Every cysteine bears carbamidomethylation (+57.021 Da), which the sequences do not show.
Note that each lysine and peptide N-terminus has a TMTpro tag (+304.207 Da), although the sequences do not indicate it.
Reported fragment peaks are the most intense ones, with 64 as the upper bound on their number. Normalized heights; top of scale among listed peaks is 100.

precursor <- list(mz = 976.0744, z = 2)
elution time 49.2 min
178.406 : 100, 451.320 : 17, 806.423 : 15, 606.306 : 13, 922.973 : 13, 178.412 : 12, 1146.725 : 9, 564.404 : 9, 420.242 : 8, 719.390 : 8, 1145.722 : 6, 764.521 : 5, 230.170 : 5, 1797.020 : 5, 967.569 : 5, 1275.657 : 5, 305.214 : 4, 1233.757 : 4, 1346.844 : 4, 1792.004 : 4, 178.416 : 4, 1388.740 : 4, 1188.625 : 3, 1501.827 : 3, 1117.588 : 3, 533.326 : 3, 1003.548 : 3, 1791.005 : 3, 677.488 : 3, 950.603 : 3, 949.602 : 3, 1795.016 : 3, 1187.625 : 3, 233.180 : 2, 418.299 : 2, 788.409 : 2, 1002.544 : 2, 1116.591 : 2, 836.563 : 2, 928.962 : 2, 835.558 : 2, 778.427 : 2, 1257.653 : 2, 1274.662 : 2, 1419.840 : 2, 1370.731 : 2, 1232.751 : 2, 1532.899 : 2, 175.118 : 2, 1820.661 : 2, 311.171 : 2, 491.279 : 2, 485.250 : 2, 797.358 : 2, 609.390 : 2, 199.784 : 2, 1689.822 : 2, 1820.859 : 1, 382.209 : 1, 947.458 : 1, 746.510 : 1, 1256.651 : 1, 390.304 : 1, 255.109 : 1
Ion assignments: 305.214 is whole tag, 311.171 is PVN internal, 382.209 is PVNA internal, 420.242 is b1, 451.320 is y1, 491.279 is b2, 564.404 is y2, 606.306 is b3, 677.488 is y3, 719.390 is b4, 746.510 is y4-H2O, 764.521 is y4, 778.427 is a5, 788.409 is b5-H2O, 806.423 is b5, 835.558 is y5, 836.563 is y5 13C, 949.602 is y6, 950.603 is y6 13C, 1002.544 is b7, 1116.591 is b8, 1117.588 is b8 13C, 1145.722 is y8, 1187.625 is b9, 1188.625 is b9 13C, 1232.751 is y9, 1256.651 is b10-H2O, 1274.662 is b10
Peptide call: DADLSPVNASIIK, probability 0.99
Modified residues: only the fixed ones
Error: +3.1 ppm
Bonds covered: 11 of 12
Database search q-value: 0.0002
Protein match: Multiple PDZ domain protein (MPDZ, O75970)
Location: 479-491
Species: Homo sapiens
Residues whose order the peaks leave open: P6-V7

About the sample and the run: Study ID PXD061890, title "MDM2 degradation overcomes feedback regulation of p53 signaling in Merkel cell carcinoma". Taxon: Homo sapiens. Protease: trypsin. MS2 spectra: HCD, acquired on Orbitrap Fusion Lumos.